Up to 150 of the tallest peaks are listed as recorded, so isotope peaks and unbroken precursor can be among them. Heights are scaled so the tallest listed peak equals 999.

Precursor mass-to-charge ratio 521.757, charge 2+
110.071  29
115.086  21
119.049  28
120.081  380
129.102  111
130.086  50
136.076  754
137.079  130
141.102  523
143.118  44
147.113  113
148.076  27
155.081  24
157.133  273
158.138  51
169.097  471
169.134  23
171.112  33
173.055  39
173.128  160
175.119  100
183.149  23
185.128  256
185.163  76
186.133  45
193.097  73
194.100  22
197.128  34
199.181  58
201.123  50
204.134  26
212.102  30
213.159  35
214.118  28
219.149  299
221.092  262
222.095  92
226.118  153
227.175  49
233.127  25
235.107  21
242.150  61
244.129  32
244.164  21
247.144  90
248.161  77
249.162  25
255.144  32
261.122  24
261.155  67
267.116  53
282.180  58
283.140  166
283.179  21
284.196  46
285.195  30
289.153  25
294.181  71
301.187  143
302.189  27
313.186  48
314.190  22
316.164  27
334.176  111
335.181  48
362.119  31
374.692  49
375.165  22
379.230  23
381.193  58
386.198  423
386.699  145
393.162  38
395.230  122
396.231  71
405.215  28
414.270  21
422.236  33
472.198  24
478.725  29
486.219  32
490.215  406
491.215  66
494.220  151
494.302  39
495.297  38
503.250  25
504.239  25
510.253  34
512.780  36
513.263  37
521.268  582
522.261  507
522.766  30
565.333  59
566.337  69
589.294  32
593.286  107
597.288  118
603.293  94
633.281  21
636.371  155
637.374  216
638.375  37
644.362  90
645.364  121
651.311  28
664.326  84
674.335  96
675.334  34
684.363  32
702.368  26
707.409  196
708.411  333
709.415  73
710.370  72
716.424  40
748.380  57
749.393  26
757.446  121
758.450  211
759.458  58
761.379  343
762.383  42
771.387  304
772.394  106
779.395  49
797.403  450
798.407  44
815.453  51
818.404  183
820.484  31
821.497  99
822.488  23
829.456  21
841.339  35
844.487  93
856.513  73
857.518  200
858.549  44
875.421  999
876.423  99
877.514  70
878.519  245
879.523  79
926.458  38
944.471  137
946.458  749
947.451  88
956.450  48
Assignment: GDVPALPPC[Methylthio]K
Conf.: fairly confident, 90%
PTMs: methylthio (MMTS) blocking on C9
Chemical formula: C45H75N11O13S2
Calculated mass: 1041.4987 Da
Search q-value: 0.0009
From protein: Mitochondrial-processing peptidase subunit beta (Pmpcb, Q03346)
Protein positions: 269-278
Taxon: Rattus norvegicus
Observed mass: 1041.499 Da
Order taken from the database: G1-D2, P8-C9
Labelled peaks: y1-H2O (129.10), y1-NH3 (130.09), y1 (147.11), b2 (173.06), a3 (244.13), y7²⁺ (386.20), y7²⁺ 13C (386.70), y3 (393.16), y4 (490.22), y4 13C (491.22), y5 (603.29), y6 (674.34), y6 13C (675.33), y7 (771.39), y7 13C (772.39)
Likely also present: ALVLTEIGPK (2+), giving b2 (185.13), y2 (244.16), b3 (284.20), y3 (301.19), y4 (414.27), y6 (644.36), y7 (757.45), y8 (856.51)

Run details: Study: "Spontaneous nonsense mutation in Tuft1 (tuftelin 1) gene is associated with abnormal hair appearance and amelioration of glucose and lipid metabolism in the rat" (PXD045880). organism=Rattus norvegicus. Peptides were generated by digestion with trypsin. The mass spectrometer used was Orbitrap Exploris 480, with HCD as the fragmentation method.